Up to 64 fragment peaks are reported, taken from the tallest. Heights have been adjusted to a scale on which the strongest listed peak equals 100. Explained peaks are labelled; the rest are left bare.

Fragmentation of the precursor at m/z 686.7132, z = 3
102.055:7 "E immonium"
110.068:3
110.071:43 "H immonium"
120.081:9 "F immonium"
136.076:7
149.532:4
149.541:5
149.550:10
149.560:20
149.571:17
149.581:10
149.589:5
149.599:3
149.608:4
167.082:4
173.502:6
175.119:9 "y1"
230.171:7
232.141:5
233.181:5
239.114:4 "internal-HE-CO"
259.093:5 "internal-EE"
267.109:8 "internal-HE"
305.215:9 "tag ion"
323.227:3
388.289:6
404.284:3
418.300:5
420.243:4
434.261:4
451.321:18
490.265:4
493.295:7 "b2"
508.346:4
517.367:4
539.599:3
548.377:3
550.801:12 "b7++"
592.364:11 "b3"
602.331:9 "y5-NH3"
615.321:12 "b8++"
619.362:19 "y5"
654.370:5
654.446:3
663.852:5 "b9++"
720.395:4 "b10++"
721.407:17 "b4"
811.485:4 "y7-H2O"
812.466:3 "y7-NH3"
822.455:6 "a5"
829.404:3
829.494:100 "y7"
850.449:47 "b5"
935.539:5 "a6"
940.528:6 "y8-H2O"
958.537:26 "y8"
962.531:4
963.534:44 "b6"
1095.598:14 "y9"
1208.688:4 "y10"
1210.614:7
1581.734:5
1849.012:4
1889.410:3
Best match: (+304.21)-STVEELHEPIPSLFR (confidence 99%)
Mods: a TMTpro tag on the N-terminus; Calculated monoisotopic mass: 2057.1118 Da; Precursor error: +2.9 ppm; Explained intensity: 68%; Cleavages seen: 10 of 14; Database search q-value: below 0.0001; Source protein: Twisted gastrulation protein homolog 1 (Twsg1, Q9EP52); Measured neutral mass: 2057.118 Da; Residues whose order the peaks leave open: S1-T2, P11-F14

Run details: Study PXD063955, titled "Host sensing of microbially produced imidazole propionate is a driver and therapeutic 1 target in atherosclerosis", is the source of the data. Organism: Mus musculus. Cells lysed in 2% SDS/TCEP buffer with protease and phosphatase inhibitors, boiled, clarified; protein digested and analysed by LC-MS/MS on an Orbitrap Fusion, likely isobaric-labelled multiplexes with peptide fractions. Digestion protease: trypsin. Instrument: Orbitrap Fusion, HCD.